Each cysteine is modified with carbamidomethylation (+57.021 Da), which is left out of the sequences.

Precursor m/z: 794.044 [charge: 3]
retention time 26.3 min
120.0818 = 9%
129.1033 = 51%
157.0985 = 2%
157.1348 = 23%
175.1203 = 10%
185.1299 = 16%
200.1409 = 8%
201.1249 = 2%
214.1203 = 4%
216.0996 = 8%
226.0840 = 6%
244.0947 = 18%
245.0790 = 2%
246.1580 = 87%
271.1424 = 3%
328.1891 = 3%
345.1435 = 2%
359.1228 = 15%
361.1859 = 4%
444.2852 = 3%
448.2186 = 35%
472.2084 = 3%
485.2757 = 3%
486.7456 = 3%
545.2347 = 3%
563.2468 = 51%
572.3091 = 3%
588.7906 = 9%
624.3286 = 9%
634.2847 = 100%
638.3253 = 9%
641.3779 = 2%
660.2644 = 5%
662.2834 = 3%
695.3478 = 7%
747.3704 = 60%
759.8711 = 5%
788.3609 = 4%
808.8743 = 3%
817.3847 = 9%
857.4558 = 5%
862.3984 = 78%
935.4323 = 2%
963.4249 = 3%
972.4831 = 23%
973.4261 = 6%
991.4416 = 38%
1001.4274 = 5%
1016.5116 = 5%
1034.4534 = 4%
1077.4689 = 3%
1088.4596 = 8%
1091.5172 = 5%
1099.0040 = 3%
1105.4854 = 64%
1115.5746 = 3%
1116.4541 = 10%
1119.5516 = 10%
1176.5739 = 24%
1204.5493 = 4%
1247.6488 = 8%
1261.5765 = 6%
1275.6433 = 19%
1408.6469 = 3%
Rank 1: LAKGDRSEDFGVNEDLADSDAR [90%]
Mods: none
Chemical formula: C97H154N30O40
Calculated monoisotopic mass: 2379.0939 Da
Backbone bonds with an ion: 18 of 21
Organism: Homo sapiens
Observed mass: 2379.110 Da
Residues whose order the peaks leave open: L1-A2, G4-D5, S7-E8
Fragment matches: y_1 at 175.1203; y_2 at 246.1580; y_3 at 361.1859; y_4 at 448.2186; y_5 at 563.2468; y_6 at 634.2847; y_7 at 747.3704; y_8 at 862.3984; y_9 at 991.4416; y_10 at 1105.4854; y_11 at 1204.5493; y_12 at 1261.5765; y_13 at 1408.6469; y_19^2+ at 1034.4534; b_2 at 185.1299; b_5 at 485.2757; b_6 at 641.3779; b_8 at 857.4558; b_9 at 972.4831; b_9^2+ at 486.7456; b_10 at 1119.5516; b_11 at 1176.5739; b_11^2+ at 588.7906; b_12 at 1275.6433; b_12^2+ at 638.3253; b_13^2+ at 695.3478; b_14^2+ at 759.8711; b_15^2+ at 817.3847; y_4-NH3^2+ at 216.0996; y_5-H2O at 545.2347; y_9-H2O at 973.4261; y_10-NH3 at 1088.4596; b_15-NH3^2+ at 808.8743; a_2 at 157.1348; a_12 at 1247.6488; int(GV-CO) at 129.1033; int(GV) at 157.0985; int(AK) at 200.1409; int(VN) at 214.1203; int(NE-H2O) at 226.0840; int(NE) at 244.0947; int(ED) at 245.0790; int(GVN) at 271.1424; int(NED) at 359.1228; int(NEDL) at 472.2084; imm. F at 120.0818

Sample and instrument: The sample was prepared from Homo sapiens. Experimental condition: clinical group: histologically normal; time: adult; material: B cells; extract: basic reversed-phase peptide fractionation; method: basic reversed-phase fractionation, LTQ Orbitrap Velos; fraction: 14. Fragmentation mode: HCD.